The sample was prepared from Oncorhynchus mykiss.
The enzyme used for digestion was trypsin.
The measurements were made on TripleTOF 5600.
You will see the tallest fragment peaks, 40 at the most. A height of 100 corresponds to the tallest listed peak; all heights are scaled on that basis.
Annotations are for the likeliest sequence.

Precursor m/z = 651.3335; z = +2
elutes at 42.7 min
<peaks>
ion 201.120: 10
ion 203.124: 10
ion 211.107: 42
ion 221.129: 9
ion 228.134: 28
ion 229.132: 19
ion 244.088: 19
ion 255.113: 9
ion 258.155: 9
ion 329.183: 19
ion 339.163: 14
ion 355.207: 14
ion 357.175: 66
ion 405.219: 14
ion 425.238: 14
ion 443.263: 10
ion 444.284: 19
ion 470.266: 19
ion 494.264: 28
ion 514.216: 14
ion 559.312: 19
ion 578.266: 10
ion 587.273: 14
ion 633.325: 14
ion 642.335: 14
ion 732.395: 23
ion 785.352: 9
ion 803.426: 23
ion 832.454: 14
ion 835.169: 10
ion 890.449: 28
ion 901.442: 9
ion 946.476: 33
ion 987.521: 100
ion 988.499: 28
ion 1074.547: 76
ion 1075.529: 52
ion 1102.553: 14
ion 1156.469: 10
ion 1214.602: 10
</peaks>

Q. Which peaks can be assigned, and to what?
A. 633.325 -> y5, 732.395 -> y6 +V, 803.426 -> y7 +A, 890.449 -> y8 +S, 987.521 -> y9 +P, 494.264 -> y9++, 1074.547 -> y10 +S, 228.134 -> b2 +NL, 211.107 -> b2-NH3, 642.335 -> precursor-H2O++

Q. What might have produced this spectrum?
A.
#1 NLSPSAVETEVR (prob. 90%)

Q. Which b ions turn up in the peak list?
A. b2.

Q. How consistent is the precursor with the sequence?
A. The calculated m/z is 651.3384, so the error is -7.6 ppm.